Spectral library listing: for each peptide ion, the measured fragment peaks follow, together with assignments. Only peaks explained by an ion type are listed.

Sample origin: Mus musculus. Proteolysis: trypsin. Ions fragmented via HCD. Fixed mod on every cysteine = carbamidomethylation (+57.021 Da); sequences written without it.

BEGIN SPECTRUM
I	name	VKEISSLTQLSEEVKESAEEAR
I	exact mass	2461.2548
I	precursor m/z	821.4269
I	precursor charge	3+
mass/charge,int %,Ion
175.12,15,y1
211.14,16,b2-17
228.17,44,b2
246.16,21,y2
357.21,38,b3
470.30,12,b4
662.31,31,y6
682.32,15,y12^2
788.40,40,y21^3
791.35,44,y7
853.42,43,y15^2
909.96,15,y16^2
919.45,40,y8
953.47,33,y17^2
996.99,100,y18^2
1018.51,20,y9
1053.53,54,y19^2
1118.06,85,y20^2
1147.55,19,y10
1276.60,15,y11
1363.64,40,y12
1476.72,16,y13
END SPECTRUM
Certainty: near certain

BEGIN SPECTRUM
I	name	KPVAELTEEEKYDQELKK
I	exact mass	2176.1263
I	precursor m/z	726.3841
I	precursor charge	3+
mass/charge,int %,Ion
275.21,20,y2
388.29,13,y3
397.21,15,internal-PVAE
645.40,16,y5
683.69,24,y17^3
720.39,27,precursor-18^3
720.71,63,precursor-17^3
760.42,17,y6
891.45,17,y14^2
895.42,15,b15^2
923.49,43,y7
926.97,44,y15^2
976.50,32,y16^2
997.52,16,b9
1016.53,16,y17-17^2
1025.02,100,y17^2
1126.57,24,b10
END SPECTRUM
Certainty: near certain

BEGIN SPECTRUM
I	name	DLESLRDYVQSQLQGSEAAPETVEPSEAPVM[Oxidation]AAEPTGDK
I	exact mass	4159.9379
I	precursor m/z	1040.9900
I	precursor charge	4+
mass/charge,int %,Ion
385.17,17,internal-PSEA
517.26,48,y5
556.26,36,internal-PETVE
566.27,39,y11^2
601.79,14,y12^2
610.30,16,b10^2
646.30,17,y6
717.34,18,y7
758.35,49,y15^2
774.39,18,b13^2
788.38,21,y8
866.92,13,b15^2
935.41,22,y9
992.47,23,b8
1001.47,13,b18-18^2
1035.99,16,y20^2
1036.49,24,precursor-18^4
1067.53,27,y11-64
1091.54,54,b9
1131.54,100,y11
1202.57,29,y12
1219.60,44,b10
1306.64,14,b11
1331.62,13,y13
1434.70,29,b12
1451.71,25,y15-64
1515.71,89,y15
1547.78,28,b13
1613.80,50,b30^2
1644.76,14,y16
1675.85,18,b14
2091.00,40,b19
END SPECTRUM
Certainty: near certain

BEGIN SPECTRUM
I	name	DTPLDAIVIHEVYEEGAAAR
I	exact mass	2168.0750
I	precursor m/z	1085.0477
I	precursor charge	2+
mass/charge,int %,Ion
175.12,17,y1
326.17,31,internal-PLD
397.21,19,internal-PLDA
445.25,15,y5
510.29,13,internal-PLDAI
574.30,13,y6
595.27,21,b6-18
609.36,13,internal-PLDAIV
613.28,35,b6
616.28,9,y11^2
703.34,10,y7
708.36,16,b7-18
726.37,28,b7
807.42,8,b8-18
814.43,25,y15^2
825.44,28,b8
866.40,22,y8
965.47,23,y9
977.01,45,y18^2
1027.53,14,y19^2
1075.57,11,b10
1076.03,30,precursor-18^2
1076.53,51,precursor-17^2
1094.51,37,y10
1231.58,100,y11
1344.66,77,y12
1443.73,61,y13
1556.80,20,y14
1627.83,8,y15
1628.83,10,y15 13C
1742.85,10,y16
END SPECTRUM
Certainty: near certain